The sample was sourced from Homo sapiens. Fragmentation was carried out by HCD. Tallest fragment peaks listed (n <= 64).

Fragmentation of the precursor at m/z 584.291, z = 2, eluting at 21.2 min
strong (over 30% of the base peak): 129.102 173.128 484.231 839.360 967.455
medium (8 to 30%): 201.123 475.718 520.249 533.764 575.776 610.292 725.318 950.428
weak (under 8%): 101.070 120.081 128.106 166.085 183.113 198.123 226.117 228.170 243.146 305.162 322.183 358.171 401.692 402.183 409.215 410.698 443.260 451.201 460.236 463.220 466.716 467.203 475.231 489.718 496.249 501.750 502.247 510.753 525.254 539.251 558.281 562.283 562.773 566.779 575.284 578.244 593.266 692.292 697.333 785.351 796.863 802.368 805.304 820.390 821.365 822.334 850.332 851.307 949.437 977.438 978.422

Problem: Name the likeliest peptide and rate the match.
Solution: TVKNDNSSRF
Match probability: 99%
Close rivals: -

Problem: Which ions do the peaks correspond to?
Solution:
y7	839.360
a2	173.128
y8^2	484.231
y8	967.455
y6	725.318
y5	610.292
y8-NH3^2	475.718
b2	201.123
y8-NH3	950.428
y9^2	533.764
precursor-NH3^2	575.776
y7-NH3	822.334
y4	496.249
VK internal	228.170
b4	443.260
precursor-H2O^2	575.284
y3	409.215
KN internal	243.146
KND internal	358.171
y1	166.085
b5	558.281
y9-NH3^2	525.254
y2-NH3	305.162
immonium F	120.081
y2	322.183
y5-NH3	593.266
b2-H2O	183.113
y8-H2O	949.437
b9^2	501.750

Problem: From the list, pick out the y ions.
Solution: y1, y2, y3, y4, y5, y6, y7, y8 and y9.

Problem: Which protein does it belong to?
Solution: Myosin-10 (MYH10, P35580), residues 233 to 242 (shared; other genes: 3).

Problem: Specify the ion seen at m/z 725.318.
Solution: m/z 725.318 is identified as y6, representing the last 6 residues (DNSSRF), charge 1+.

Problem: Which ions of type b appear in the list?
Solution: b2, b4, b5 and b9.